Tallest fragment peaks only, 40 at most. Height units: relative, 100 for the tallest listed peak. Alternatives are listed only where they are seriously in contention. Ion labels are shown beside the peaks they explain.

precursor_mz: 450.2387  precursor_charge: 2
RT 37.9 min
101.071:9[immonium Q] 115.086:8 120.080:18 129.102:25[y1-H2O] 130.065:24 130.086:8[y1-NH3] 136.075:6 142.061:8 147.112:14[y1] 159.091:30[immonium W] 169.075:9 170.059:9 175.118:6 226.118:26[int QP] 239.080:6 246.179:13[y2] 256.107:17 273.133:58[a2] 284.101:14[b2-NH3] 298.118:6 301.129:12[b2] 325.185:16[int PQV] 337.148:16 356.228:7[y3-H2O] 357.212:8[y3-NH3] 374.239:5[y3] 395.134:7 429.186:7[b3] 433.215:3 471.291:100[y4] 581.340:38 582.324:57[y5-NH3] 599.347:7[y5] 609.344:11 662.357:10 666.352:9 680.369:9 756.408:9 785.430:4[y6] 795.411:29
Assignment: NWQPQVK
How sure: 99%
Competing matches: n/a
Modified residues: none; Elemental formula: C41H62N12O11; Theoretical neutral mass: 898.4661 Da; Explained intensity: 62%; Cleavages seen: 6 of 6; From protein: Anti-sigma B factor antagonist, putative (VC_2516, Q9KP60); Species: Vibrio cholerae; Precursor neutral mass: 898.463 Da

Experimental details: The sample under study is from Vibrio cholerae O1 biovar El Tor str. N16961. Sample details: material: cell lysate immunoprecipitate; genotype: wild type with SPA-tagged vcdP over-expression plasmid; treatment: anti-FLAG pull-down; medium: LB; time: mid-log phase. Peptides were generated by digestion with trypsin. Instrument used: Q Exactive Plus. Fragmentation used: HCD.